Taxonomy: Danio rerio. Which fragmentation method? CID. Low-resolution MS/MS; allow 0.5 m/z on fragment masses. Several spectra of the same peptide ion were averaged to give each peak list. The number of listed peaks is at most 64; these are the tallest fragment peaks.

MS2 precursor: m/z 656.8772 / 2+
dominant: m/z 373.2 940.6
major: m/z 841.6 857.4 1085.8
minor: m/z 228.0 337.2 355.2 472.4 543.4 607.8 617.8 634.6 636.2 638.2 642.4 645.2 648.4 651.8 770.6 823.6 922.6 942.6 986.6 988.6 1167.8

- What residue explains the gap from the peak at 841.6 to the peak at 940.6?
  With a residue mass of 99.1, valine (V) matches the gap of 99.0.

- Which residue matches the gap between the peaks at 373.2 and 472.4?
  Subtraction gives 99.2, which matches the residue mass of valine (V) (99.1).

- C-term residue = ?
  Lysine [K].

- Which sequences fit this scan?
  VKVESQVAVPEK
ID confidence: 0.99

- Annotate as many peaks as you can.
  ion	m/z
y3	373.2
y4	472.4
y6	642.4
y8	857.4
y9	986.6
y10	1085.8
y11++	607.8
b2	228.0
b8	841.6
b9	940.6
y3-H2O	355.2
b8-H2O	823.6
b9-H2O	922.6
y5 or b5	543.4
y7 or b7	770.6

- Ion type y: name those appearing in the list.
  y3, y4, y6, y8, y9, y10 and y11.